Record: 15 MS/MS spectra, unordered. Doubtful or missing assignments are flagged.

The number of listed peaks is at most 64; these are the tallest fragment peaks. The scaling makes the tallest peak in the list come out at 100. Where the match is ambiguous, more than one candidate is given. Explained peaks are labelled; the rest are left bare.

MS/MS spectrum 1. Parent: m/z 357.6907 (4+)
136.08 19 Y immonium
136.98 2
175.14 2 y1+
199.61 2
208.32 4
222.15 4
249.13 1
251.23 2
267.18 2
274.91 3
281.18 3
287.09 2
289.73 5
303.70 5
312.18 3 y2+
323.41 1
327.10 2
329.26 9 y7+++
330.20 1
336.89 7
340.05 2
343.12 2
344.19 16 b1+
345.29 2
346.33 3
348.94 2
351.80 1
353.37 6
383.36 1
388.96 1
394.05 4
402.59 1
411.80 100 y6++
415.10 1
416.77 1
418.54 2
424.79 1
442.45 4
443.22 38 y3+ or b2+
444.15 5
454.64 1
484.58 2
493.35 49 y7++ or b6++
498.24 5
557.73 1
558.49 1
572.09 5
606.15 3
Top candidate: [TMT6plex]-NVYLHEMHR, firm
Precursor error: -0.4 ppm; From protein: Microtubule-associated protein 9 (Map9, Q3TRR0); Residues whose order the peaks leave open: L4-M7

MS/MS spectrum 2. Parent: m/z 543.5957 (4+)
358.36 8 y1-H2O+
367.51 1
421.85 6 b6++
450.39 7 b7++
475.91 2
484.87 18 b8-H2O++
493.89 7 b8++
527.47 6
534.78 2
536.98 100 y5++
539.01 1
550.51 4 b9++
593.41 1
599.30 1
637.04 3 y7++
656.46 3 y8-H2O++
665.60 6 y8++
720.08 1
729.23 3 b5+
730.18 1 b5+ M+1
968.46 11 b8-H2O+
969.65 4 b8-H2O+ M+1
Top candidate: [TMT6plex]-VIASELGSLPELK[TMT6plex]K[TMT6plex], good
Precursor error: -0.4 ppm; From protein: Leucine--tRNA ligase, cytoplasmic (Lars1, Q8BMJ2); Residues whose order the peaks leave open: V1-E5, P10-K14

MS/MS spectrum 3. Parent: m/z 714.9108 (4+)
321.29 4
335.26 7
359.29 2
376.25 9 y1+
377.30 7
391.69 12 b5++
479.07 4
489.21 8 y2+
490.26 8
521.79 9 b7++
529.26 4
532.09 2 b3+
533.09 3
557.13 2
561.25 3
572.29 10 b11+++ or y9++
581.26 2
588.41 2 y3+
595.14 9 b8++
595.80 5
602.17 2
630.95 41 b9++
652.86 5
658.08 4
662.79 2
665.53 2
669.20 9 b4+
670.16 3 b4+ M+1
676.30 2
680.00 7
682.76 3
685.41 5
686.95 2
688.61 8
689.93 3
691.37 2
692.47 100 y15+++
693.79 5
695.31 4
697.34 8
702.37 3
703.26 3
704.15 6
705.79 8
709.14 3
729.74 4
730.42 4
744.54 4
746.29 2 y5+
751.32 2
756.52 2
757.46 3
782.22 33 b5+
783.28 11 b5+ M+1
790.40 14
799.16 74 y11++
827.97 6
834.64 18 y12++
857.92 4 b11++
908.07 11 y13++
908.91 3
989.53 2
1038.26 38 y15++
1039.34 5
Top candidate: [TMT6plex]-SQSHLPYFAPK[TMT6plex]PPSDSAVIK[TMT6plex], firm
Precursor error: -0.5 ppm; From protein: Pleckstrin homology domain-containing family A member 1 (Plekha1, Q8BUL6); Residues whose order the peaks leave open: S1-S3, P6-Y7, P10-K11, P12-D15, S16-A17

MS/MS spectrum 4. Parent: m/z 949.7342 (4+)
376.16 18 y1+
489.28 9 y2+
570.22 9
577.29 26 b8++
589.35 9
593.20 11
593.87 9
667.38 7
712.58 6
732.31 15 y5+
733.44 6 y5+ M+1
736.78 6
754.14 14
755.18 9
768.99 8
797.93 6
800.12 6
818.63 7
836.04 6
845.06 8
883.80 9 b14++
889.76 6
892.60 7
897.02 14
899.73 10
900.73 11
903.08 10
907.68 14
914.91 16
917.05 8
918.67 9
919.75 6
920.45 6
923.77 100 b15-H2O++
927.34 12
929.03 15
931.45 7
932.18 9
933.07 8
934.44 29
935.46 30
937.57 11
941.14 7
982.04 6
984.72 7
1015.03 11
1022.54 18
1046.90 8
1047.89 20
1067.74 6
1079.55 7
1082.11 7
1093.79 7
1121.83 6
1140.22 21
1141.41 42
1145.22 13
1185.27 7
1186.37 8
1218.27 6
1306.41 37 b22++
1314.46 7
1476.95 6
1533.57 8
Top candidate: [TMT6plex]-SHDEITIQPGDIVMVDESQTGEPGWLGGELK[TMT6plex], good
Precursor error: -0.0 ppm; From protein: Intersectin-1 (Itsn1, Q9Z0R4); Residues whose order the peaks leave open: S1-Q8, P9-M14, V15-E22, P23-L26, G27-E29

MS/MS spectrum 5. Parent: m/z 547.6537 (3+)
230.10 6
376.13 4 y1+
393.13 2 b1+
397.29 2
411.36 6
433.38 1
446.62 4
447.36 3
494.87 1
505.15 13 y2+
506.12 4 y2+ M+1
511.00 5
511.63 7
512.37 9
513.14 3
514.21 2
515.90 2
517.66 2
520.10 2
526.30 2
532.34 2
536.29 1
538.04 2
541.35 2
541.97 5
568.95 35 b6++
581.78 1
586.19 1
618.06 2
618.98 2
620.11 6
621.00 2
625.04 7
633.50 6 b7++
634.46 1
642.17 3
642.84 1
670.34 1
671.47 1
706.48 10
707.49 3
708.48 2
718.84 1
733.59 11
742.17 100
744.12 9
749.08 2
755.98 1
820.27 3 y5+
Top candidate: [TMT6plex]-YK[TMT6plex]AADEEK[TMT6plex], firm
Precursor error: +0.2 ppm; From protein: Haloacid dehalogenase-like hydrolase domain-containing protein 2 (Hdhd2, Q3UGR5); Residues whose order the peaks leave open: K2-A3, A4-E6

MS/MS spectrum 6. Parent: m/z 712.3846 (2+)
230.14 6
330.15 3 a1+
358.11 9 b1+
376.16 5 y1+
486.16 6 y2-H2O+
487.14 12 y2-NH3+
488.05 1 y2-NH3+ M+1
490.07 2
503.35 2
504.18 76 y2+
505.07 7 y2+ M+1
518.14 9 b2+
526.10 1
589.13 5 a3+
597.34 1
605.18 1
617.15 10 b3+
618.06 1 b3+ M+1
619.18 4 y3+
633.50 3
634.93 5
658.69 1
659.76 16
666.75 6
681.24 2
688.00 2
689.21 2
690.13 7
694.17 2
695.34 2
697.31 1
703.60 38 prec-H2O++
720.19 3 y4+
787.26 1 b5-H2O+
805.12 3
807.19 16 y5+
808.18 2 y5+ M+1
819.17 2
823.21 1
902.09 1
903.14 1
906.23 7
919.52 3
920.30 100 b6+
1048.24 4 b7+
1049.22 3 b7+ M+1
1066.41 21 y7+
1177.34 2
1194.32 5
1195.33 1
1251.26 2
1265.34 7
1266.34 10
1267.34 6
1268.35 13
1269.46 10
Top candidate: [TMT6plex]-QC[Carbamidomethyl]VSTDQK[TMT6plex], firm
Precursor error: +0.3 ppm; Residues whose order the peaks leave open: none

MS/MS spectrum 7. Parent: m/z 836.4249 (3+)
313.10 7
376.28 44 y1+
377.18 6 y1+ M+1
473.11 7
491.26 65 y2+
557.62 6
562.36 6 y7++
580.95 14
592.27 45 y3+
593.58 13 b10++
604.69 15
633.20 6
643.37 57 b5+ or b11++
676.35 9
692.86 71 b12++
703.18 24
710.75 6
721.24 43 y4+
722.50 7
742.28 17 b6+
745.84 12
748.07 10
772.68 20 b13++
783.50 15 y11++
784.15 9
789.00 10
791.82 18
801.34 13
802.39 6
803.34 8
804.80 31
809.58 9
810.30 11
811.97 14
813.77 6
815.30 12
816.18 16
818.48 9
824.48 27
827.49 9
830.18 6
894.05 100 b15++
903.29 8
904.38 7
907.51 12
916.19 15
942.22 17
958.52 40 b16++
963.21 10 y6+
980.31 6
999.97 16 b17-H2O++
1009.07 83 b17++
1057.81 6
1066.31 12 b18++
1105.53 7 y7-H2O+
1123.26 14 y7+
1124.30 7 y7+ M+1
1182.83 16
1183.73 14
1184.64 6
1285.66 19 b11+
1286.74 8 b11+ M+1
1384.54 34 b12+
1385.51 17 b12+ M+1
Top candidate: [TMT6plex]-AVGDAVAEDEVVC[Carbamidomethyl]EIETDK[TMT6plex], firm
Precursor error: +0.6 ppm; From protein: Dihydrolipoyllysine-residue succinyltransferase component of 2-oxoglutarate dehydrogenase complex, mitochondrial (Dlst, Q9D2G2); Residues whose order the peaks leave open: A1-V6, A7-E8, D9-E10, E14-I15

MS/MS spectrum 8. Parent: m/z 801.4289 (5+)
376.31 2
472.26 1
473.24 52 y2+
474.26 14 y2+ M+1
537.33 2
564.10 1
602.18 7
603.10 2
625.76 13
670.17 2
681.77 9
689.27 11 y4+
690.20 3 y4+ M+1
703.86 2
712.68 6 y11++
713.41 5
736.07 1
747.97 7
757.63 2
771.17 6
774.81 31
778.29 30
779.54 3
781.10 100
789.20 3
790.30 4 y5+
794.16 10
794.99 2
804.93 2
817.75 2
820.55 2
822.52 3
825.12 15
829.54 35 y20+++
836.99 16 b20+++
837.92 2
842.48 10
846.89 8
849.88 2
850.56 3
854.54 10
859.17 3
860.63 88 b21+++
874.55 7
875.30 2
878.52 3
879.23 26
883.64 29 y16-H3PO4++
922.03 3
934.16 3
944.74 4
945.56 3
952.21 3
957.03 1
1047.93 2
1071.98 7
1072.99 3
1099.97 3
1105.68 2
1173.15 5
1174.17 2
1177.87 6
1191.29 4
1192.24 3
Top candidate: [TMT6plex]-ADPVLLNNHSNLK[TMT6plex]PAPTVPAAPSS[Phospho]PDATSEPK[TMT6plex], fair / [TMT6plex]-ADPVLLNNHSNLK[TMT6plex]PAPTVPAAPS[Phospho]SPDATSEPK[TMT6plex], speculative
Localization is not certain.
From protein: Cell cycle exit and neuronal differentiation protein 1 (Cend1, Q9JKC6)

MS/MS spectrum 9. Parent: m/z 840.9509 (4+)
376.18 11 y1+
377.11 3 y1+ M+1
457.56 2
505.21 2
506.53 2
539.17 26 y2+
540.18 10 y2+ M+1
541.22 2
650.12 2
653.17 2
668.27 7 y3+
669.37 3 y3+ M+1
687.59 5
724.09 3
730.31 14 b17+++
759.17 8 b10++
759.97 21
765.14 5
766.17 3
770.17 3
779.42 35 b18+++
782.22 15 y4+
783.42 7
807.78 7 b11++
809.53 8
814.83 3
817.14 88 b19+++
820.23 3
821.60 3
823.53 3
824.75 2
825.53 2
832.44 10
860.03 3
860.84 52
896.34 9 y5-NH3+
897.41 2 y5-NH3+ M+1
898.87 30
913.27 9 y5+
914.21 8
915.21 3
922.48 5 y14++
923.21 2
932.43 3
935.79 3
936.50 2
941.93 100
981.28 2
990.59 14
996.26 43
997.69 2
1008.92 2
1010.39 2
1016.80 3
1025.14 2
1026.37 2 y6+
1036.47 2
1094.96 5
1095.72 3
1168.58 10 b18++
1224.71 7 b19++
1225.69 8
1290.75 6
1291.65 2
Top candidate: [TMT6plex]-RFNRYPLIIDPSGQATEFIMNEYK[TMT6plex], good
Precursor error: +0.1 ppm; From protein: Cytoplasmic dynein 1 heavy chain 1 (Dync1h1, Q9JHU4); Residues whose order the peaks leave open: R1-D10, S12-E17

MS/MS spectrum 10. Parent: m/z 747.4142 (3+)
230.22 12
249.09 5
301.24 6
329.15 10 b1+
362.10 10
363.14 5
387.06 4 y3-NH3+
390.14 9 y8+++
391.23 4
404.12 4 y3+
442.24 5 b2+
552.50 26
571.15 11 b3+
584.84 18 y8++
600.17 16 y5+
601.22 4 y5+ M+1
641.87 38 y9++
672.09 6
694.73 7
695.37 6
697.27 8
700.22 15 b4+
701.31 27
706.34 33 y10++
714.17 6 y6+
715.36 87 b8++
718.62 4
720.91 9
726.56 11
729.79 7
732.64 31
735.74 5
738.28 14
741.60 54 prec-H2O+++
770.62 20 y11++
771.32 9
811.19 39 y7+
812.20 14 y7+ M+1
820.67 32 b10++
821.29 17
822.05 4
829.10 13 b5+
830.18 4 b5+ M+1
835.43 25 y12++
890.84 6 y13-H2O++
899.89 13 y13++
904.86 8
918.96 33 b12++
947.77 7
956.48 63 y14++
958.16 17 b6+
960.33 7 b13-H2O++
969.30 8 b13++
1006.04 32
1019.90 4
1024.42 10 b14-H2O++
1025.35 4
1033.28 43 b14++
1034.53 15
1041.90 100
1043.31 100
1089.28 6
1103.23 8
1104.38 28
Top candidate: [TMT6plex]-VLEEEENK[TMT6plex]PNPVTQR, firm
Precursor error: -0.3 ppm; From protein: 3-hydroxy-3-methylglutaryl-coenzyme A reductase (Hmgcr, Q01237); Residues whose order the peaks leave open: P11-V12

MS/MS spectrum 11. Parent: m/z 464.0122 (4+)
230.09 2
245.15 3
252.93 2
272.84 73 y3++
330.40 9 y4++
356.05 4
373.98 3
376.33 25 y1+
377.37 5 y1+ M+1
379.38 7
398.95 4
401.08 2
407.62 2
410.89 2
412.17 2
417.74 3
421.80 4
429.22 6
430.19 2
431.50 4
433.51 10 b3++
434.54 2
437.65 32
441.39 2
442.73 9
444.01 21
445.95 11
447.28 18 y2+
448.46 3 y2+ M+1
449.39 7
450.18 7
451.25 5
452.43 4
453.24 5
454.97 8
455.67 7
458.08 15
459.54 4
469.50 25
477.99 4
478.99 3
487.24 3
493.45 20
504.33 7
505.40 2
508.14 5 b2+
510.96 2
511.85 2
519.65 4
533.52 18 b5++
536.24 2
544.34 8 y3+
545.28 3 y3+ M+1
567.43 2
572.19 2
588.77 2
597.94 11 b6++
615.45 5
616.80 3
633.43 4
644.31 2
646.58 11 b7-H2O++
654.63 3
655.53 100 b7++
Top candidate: [TMT6plex]-DYK[TMT6plex]AEEDPAK[TMT6plex], firm
Precursor error: +0.5 ppm; From protein: Phosphatidylinositol transfer protein alpha isoform (Pitpna, P53810); Residues whose order the peaks leave open: D1-Y2, A4-E5

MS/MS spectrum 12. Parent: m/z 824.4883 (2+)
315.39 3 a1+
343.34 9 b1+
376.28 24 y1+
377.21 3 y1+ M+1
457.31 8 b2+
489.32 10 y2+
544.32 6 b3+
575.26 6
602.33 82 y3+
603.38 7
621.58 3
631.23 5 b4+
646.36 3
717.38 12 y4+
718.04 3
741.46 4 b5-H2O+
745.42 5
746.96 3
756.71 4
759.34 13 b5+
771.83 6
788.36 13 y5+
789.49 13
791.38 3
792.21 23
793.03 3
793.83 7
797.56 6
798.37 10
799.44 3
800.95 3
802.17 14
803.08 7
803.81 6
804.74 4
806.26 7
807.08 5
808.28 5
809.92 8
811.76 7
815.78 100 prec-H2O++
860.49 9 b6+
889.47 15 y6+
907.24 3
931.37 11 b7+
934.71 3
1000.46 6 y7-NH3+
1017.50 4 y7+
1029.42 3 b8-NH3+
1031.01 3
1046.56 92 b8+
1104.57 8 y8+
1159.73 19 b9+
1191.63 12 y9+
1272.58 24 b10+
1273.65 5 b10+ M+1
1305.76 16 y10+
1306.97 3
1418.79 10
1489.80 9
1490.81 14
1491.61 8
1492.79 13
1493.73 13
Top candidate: [TMT6plex]-LNSSQTADLLK[TMT6plex], firm
Precursor error: +0.7 ppm; From protein: TATA element modulatory factor (Tmf1, B9EKI3); Residues whose order the peaks leave open: none

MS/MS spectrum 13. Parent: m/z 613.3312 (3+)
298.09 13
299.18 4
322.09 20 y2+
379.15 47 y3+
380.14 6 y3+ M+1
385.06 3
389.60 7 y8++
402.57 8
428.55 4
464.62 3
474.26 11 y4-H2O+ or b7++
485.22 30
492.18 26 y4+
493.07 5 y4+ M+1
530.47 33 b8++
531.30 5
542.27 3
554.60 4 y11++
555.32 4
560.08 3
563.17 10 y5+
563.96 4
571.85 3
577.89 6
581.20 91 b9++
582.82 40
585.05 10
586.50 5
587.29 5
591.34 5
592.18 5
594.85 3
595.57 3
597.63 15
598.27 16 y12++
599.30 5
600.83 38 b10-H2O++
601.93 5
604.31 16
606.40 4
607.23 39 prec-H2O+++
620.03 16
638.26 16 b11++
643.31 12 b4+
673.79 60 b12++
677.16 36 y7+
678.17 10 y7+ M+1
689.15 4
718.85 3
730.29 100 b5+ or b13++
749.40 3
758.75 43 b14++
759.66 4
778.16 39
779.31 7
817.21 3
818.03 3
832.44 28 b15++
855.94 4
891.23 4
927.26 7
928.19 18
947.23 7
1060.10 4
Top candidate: [TMT6plex]-NSVISGC[Carbamidomethyl]ITGGAIGFR, firm
Precursor error: -0.1 ppm; From protein: Mitochondrial import inner membrane translocase subunit Tim22 (Timm22, Q9CQ85); Residues whose order the peaks leave open: N1-I4, G6-I8

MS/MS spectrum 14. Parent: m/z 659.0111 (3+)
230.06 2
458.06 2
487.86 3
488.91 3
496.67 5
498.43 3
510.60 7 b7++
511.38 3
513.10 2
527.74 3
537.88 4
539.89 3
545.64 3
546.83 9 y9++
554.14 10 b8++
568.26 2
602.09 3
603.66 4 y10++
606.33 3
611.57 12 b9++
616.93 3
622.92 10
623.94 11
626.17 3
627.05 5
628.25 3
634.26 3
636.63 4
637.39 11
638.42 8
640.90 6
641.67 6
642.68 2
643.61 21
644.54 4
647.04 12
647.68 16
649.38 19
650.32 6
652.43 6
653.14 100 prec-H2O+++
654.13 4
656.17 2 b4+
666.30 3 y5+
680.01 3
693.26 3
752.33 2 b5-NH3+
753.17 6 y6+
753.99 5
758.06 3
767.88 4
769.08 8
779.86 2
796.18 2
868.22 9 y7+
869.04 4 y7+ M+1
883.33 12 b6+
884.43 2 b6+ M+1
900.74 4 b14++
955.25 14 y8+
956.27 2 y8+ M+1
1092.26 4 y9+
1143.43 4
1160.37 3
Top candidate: [TMT6plex]-IQGQLNHSDSSQYIR, firm
Precursor error: -0.4 ppm; From protein: Ecotropic viral integration site 5 like (Evi5l, H3BKQ3); Residues whose order the peaks leave open: I1-Q4, S11-I14

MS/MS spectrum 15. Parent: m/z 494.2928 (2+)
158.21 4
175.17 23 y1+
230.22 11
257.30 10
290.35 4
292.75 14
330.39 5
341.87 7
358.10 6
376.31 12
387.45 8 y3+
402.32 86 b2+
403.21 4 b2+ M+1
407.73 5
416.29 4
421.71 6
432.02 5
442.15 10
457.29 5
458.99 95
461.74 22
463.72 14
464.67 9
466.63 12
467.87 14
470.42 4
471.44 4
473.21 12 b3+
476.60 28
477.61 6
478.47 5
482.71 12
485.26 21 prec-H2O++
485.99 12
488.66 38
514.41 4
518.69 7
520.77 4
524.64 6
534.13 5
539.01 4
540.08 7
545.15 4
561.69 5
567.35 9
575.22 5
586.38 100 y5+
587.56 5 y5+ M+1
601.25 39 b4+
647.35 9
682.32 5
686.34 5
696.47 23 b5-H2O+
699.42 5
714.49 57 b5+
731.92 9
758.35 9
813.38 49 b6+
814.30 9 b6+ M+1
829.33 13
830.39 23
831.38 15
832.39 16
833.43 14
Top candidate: [TMT6plex]-GDAQIVR, good
Precursor error: -0.1 ppm; Residues whose order the peaks leave open: G1-D2

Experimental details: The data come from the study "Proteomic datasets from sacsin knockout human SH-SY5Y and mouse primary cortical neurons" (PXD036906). Species: Mus musculus. enzyme=trypsin. Ions fragmented via CID. Expect fragment mass errors of up to 0.5 m/z.